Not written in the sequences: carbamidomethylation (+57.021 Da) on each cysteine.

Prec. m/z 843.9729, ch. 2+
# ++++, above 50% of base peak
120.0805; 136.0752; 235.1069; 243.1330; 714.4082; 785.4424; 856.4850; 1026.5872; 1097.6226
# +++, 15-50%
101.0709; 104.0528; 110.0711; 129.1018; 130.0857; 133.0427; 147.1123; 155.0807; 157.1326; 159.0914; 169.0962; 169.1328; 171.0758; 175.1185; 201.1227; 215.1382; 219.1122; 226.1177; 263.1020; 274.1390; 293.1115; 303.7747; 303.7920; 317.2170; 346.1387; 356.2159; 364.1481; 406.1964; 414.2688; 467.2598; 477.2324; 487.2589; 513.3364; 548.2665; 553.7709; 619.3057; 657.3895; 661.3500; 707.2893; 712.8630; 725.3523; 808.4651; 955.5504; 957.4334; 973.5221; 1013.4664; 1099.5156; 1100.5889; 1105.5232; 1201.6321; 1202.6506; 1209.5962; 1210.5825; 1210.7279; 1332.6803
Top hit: IEYALAAVAAGGPSVGIK - firm, 99%
Mods: none
Share of listed intensity explained: 51%
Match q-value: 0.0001
Neutral mass: 1685.931 Da
Order not shown by the fragments: I1-E2, G12-V15, G16-I17
Labelled peaks: 243.1330 [b2+] | 1026.5872 [y12+] | 856.4850 [y10+] | 235.1069 [internal-YA] | 714.4082 [y8+] | 785.4424 [y9+] | 136.0752 [imm Y] | 1097.6226 [y13+] | 147.1123 [y1+] | 955.5504 [y11+] | 129.1018 [y1-H2O+] | 477.2324 [b4+] | 215.1382 [a2+] | 317.2170 [y3+] | 406.1964 [b3+] | 364.1481 [internal-EYA] | 346.1387 [internal-EYA-H2O] | 155.0807 [internal-GP] | 130.0857 [y1-NH3+] | 293.1115 [internal-EY] | 657.3895 [y7+] | 661.3500 [b6+] | 973.5221 [b10+]

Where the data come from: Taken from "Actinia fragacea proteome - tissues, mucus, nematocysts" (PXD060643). The sample was obtained from Actinia fragacea. Recorded for this sample: extract: SDT buffer protein extract, trypsin digest. Digested with trypsin. Instrument: Q Exactive HF, HCD.